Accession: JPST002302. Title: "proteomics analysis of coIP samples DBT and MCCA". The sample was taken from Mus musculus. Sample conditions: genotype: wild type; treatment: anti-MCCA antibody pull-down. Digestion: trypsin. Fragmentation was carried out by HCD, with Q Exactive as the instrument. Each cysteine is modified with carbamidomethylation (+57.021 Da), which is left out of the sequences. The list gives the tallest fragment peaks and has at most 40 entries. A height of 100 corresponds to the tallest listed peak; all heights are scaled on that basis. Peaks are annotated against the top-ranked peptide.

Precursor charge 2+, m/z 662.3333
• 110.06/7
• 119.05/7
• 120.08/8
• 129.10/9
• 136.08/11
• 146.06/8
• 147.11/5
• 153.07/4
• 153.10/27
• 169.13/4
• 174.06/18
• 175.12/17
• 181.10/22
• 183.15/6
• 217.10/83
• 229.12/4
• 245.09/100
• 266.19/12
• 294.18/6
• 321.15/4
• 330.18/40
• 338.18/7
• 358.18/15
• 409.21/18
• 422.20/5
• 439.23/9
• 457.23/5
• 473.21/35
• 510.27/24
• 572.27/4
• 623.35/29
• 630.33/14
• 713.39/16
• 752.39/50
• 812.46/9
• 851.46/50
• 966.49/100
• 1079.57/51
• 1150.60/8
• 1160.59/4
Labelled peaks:
mz,ion
136.08,Imm-Y
146.06,a1
174.06,b1
175.12,y1
217.10,a2
229.12,int LD
245.09,b2
321.15,y2-NH3
330.18,a3
338.18,y2
358.18,b3
422.20,y3-NH3
439.23,y3
457.23,int LDVE
473.21,b4
510.27,y4
572.27,b5
623.35,y5
752.39,y6
851.46,y7
966.49,y8
1079.57,y9
1150.60,y10
Call: (+42.01)-MALDVEIATYR
Reliability: strong, 90%
Close rivals: none
Matched intensity: 79%; Cleavages seen: 10 of 10; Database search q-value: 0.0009; Protein match: Desmin (Des, P31001); Protein positions: 395-405; Organism: Mus musculus; Measured neutral mass: 1322.652 Da; Residues the ladder does not order: none